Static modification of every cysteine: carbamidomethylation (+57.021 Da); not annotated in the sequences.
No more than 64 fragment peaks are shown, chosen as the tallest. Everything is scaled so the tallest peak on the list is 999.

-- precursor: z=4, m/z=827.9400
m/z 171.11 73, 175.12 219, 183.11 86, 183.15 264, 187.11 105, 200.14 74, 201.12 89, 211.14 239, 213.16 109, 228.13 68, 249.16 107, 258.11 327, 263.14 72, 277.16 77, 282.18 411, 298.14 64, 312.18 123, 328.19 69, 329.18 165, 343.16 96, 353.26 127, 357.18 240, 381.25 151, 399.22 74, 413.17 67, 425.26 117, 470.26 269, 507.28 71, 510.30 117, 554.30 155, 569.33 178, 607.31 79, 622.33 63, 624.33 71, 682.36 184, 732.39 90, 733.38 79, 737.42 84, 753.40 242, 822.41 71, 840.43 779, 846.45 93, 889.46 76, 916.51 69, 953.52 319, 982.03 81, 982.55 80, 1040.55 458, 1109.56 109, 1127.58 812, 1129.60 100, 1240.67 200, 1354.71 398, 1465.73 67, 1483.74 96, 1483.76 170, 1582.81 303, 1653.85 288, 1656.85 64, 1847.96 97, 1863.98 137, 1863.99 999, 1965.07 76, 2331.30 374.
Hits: {"AADVLVYLADDTVVPLAVENLSSISAQELHR": "very high"}
PTMs: none; Chemical formula: C146H238N38O49; Matched intensity: 82%; Cleavages seen: 22 of 30; Measured neutral mass: 3307.731 Da; Order taken from the database: A1-D3, L8-A9, D10-V13, P15-L16, L29-H30
Annotated peaks: 1863.99 is y(17); 1127.58 is y(10); 840.43 is y(7); 1040.55 is y(9); 282.18 is internal PLA; 1354.71 is y(12); 258.11 is b(3); 953.52 is y(8); 1582.81 is y(14); 1653.85 is y(15); 470.26 is b(5); 183.15 is internal PL-CO; 753.40 is y(6); 357.18 is b(4); 211.14 is internal PL; 175.12 is y(1); 1240.67 is y(11); 682.36 is y(5); 569.33 is b(6); 1483.76 is y(13); 329.18 is a(4); 554.30 is y(4); 381.25 is internal VPLA; 510.30 is internal PLAVE; 425.26 is y(3); 213.16 is internal VL; 1109.56 is y(10)-H2O; 249.16 is internal YL-CO; 343.16 is internal VEN; 732.39 is b(7); 201.12 is internal TV; 183.11 is internal TV-H2O; 982.03 is y(18) 2+; 733.38 is y(13)-H2O 2+; 277.16 is internal YL; 200.14 is internal NL-CO; 399.22 is internal ADVL; 171.11 is internal AV; 263.14 is internal VY; 624.33 is internal PLAVEN; 328.19 is internal DVL; 916.51 is b(9); 228.13 is internal NL; 1465.73 is y(13)-H2O

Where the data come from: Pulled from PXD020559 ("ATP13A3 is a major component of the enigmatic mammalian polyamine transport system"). Organism(s): Cricetulus griseus. Conditions of this sample: strain: CHO cells; material: cells; extract: membrane fraction. Protease for the digest: trypsin. MS instrument: Q Exactive HF. Multiply charged fragments may be listed at their singly charged m/z, since the data were charge-deconvoluted.